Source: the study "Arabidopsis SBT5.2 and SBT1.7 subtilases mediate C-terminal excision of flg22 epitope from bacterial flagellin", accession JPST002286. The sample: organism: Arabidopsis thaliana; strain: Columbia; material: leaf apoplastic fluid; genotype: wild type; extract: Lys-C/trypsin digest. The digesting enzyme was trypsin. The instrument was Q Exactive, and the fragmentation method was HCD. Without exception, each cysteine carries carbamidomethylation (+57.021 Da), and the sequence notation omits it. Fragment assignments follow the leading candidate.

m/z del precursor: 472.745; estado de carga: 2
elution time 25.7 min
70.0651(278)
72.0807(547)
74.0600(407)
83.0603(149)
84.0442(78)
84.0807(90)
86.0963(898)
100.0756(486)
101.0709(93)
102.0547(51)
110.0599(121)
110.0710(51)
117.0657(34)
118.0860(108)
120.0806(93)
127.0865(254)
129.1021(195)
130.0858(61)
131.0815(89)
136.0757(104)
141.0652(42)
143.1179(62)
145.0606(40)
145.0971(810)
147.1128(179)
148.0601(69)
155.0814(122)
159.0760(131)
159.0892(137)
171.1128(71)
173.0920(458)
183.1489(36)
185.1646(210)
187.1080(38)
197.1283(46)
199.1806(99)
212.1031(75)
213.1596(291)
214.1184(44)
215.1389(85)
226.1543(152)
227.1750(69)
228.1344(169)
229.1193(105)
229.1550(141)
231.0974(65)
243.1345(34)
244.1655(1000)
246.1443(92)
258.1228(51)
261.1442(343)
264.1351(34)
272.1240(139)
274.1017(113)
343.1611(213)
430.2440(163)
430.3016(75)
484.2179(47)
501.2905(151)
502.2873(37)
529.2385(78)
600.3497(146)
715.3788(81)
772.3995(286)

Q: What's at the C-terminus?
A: Residue: lysine (K).

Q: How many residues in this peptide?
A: 9 amino acid residues.

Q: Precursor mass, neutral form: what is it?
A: 943.475 Da, i.e. (m/z − 1.00728) × 2.

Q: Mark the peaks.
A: 244.1655: y2; 145.0971: a2; 72.0807: immonium V; 173.0920: b2; 74.0600: immonium T; 772.3995: y7; 70.0651: immonium P; 343.1611: internal GDVA; 129.1021: y1-H2O; 147.1128: y1; 430.2440: y3; 226.1543: y2-H2O; 600.3497: y5; 272.1240: internal GDV; 159.0892: immonium W; 159.0760: internal TG; 155.0814: b2-H2O; 274.1017: internal TGD; 84.0807: immonium K-NH3; 131.0815: internal TG-CO; 715.3788: y6; 212.1031: b3-H2O; 171.1128: internal VA; 143.1179: internal VA-CO; 130.0858: y1-NH3; 258.1228: internal AW; 141.0652: internal TG-H2O

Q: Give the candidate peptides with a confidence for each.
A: ATGDVAWPK - very strong, 99%